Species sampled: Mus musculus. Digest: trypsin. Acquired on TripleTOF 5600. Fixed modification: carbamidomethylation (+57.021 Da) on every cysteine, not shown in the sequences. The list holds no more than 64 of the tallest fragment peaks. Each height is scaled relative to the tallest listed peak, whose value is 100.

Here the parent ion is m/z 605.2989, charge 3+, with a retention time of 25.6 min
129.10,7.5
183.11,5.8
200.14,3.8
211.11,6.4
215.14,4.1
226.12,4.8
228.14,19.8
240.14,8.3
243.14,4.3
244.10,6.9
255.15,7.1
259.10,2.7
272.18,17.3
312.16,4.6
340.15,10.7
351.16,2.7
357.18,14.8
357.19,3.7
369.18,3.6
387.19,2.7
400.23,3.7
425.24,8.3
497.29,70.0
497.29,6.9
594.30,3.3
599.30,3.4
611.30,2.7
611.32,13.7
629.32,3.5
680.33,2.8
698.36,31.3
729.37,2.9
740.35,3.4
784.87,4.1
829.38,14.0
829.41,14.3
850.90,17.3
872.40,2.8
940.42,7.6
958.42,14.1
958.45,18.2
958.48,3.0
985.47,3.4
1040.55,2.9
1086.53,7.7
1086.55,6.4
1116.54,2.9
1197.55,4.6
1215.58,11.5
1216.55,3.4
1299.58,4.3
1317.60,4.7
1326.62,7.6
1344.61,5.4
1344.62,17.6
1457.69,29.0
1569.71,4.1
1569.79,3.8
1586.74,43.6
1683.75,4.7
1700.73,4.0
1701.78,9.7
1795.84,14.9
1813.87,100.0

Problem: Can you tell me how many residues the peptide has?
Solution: Number of residues: 15.

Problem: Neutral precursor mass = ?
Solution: By the relation M = (m/z − 1.00728) × 3, M is 1812.875 Da.

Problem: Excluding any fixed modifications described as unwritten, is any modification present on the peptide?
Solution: None.

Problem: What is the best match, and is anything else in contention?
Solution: {"LNELEEKEMSNPQPR": "99%"}

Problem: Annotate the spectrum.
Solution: b2-NH3+ (211.11), internal EL-CO (215.14), internal PQ (226.12), b2+ (228.14), internal EL (243.14), y2-NH3+ (255.15), internal EE (259.10), y2+ (272.18), b3-NH3+ (340.15), b3+ (357.18), internal EEK-H2O (369.18), internal EEK (387.19), y3+ (400.23), y4+ (497.29), y5-NH3+ (594.30), b5+ (599.30), y5+ (611.32), y6+ (698.36), y13-H2O++ (784.87), y7+ (829.41), y14++ (850.90), y8-H2O+ (940.42), y8+ (958.45), b8+ (985.47), y9+ (1086.53), b9+ (1116.54), y10-H2O+ (1197.55), y10+ (1215.58), b11-H2O+ (1299.58), b11+ (1317.60), y11-H2O+ (1326.62), y11+ (1344.62), y12+ (1457.69), y13-NH3+ (1569.71), y13+ (1586.74), y14-NH3+ (1683.75), precursor+ (1813.87)

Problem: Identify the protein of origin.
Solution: Guanylate cyclase activator 2B (Guca2b, O09051), residues 39 to 53.

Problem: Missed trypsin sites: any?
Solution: No cut occurred after K7, so the count is 1.

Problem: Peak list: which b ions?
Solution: b2, b3, b5, b8, b9 and b11.

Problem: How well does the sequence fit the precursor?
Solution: The mass error is +4.0 ppm, as the calculated m/z is 605.2965.